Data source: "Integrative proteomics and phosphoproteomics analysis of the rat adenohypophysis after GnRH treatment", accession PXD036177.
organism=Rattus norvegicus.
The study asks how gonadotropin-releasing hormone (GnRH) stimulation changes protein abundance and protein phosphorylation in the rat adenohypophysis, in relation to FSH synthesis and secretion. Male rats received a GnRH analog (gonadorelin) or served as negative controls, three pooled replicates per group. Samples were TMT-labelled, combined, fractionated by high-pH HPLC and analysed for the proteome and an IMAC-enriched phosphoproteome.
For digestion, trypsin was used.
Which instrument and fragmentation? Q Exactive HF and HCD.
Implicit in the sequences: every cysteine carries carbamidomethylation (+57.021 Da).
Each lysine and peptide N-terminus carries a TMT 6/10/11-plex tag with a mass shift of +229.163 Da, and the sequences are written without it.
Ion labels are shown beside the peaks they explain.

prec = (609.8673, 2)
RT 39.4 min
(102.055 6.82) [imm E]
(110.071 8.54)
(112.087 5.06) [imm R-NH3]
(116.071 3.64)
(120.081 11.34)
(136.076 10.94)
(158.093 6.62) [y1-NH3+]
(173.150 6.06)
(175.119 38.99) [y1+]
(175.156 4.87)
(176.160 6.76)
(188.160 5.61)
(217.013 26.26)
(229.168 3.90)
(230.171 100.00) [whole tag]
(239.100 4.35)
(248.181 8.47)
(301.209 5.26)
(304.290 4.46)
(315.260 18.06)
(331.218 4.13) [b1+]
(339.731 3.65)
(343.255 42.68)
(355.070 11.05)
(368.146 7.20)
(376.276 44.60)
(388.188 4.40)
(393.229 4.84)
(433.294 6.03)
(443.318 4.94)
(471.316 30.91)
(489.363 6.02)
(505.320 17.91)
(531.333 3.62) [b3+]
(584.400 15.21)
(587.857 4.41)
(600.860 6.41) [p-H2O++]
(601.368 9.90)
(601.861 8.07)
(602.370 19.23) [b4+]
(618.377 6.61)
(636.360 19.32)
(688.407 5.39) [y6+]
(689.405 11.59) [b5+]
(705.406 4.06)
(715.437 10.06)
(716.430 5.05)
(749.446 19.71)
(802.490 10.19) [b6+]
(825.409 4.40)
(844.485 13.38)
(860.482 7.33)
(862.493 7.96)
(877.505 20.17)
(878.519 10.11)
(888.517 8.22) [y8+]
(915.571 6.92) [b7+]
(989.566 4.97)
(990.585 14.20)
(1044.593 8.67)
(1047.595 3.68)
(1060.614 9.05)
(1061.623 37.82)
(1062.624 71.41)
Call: TTVASLLER, 99%
Mods: only the fixed ones
Elemental formula: C50[13C]4H96N13[15N]O17
Monoisotopic mass: 1217.7182 Da
Mass error: +1.5 ppm
Intensity explained: 27%
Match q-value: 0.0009
Protein: Mitochondrial potassium channel ATP-binding subunit (Abcb8, Q5RKI8)
Protein positions: 496-504